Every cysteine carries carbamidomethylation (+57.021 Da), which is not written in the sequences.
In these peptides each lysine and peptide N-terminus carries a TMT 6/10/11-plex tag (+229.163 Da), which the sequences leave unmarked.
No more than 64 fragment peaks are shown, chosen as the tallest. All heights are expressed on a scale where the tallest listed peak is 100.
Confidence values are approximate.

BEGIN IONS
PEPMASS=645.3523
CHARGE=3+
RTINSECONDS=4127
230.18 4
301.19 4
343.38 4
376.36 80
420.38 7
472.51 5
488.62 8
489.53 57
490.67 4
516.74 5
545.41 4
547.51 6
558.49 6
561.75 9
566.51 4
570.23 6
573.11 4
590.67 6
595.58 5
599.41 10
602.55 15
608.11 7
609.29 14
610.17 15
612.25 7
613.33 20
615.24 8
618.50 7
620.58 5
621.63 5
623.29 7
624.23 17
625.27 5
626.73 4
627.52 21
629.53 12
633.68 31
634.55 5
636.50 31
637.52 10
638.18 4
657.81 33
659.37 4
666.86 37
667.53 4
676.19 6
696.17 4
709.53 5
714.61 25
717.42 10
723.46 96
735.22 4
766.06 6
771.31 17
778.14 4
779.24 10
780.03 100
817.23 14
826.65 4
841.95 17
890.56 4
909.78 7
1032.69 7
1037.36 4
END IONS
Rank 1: VNDVCTNGQDLIK
Confidence in the match: 99%
Elemental formula: C76[13C]8H142N20[15N]2O27S; Theoretical neutral mass: 1933.0345 Da; Explained intensity: 55%; Bonds covered: 7 of 12; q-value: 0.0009; Protein's organism: Mus musculus; Neutral mass: 1933.035 Da; Order not fixed by the main ion series: V1-D3, V4-N7
Peak annotations: 376.36 = y1; 489.53 = y2; 602.55 = y3; 717.42 = y4; 558.49 = b3; 1032.69 = b7; 545.41 = b8^2; 609.29 = b9^2; 666.86 = b10^2; 723.46 = b11^2; 780.03 = b12^2; 657.81 = b10-H2O^2; 714.61 = b11-H2O^2; 629.53 = a4; 490.67 = y2+i

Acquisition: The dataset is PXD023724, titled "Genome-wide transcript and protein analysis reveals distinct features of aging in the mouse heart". The material is from Mus musculus. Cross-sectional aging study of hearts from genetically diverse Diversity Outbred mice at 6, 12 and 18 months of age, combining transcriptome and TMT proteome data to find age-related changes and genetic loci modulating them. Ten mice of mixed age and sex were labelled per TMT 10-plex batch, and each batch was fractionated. Recorded for this sample: strain: Diversity Outbred; material: heart; mixed in run: 10 mice of ages 6, 12 and 18 months, both sexes. Proteolysis: trypsin. Measured on Orbitrap Fusion (CID). The fragment scans are low resolution (about ±0.5 m/z).